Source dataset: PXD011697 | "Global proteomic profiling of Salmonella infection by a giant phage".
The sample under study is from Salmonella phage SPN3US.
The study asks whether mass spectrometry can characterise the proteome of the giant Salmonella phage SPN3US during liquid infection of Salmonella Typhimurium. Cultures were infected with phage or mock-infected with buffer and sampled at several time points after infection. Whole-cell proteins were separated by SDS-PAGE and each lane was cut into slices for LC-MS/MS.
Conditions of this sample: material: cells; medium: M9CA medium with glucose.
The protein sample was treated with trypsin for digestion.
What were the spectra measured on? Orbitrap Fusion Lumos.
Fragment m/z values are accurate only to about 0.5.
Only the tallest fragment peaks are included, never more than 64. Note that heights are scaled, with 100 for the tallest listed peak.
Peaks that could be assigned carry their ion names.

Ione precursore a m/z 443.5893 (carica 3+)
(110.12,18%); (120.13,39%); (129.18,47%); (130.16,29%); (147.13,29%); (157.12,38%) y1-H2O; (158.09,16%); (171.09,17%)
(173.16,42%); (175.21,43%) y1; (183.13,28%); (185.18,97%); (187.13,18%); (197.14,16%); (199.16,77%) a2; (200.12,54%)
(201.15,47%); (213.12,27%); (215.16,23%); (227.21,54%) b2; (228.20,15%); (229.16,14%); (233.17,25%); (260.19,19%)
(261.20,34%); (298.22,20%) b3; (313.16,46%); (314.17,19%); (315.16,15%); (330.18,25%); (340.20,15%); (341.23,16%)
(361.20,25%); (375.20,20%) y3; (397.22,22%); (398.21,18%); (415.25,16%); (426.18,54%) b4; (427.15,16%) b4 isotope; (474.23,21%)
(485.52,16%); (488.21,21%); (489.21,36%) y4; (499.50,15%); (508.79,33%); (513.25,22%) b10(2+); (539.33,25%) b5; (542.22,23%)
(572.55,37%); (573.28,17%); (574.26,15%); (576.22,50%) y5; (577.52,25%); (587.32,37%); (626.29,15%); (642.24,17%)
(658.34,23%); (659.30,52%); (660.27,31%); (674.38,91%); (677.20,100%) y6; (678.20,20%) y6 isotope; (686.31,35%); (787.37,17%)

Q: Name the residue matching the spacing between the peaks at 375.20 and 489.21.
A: With a residue mass of 114.04, asparagine (N) matches the gap of 114.01.

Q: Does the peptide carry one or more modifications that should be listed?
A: Modifications to report: none.

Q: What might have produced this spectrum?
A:
1. LLAQLITSNAER: 99%

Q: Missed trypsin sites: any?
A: No missed cleavages.

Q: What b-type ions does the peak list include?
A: b2, b3, b4, b5 and b10.

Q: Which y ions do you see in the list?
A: y1, y3, y4, y5 and y6.

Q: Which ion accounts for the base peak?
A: The peak at m/z 677.20 is assigned to y6, which represents the last 6 residues (TSNAER), charge 1+.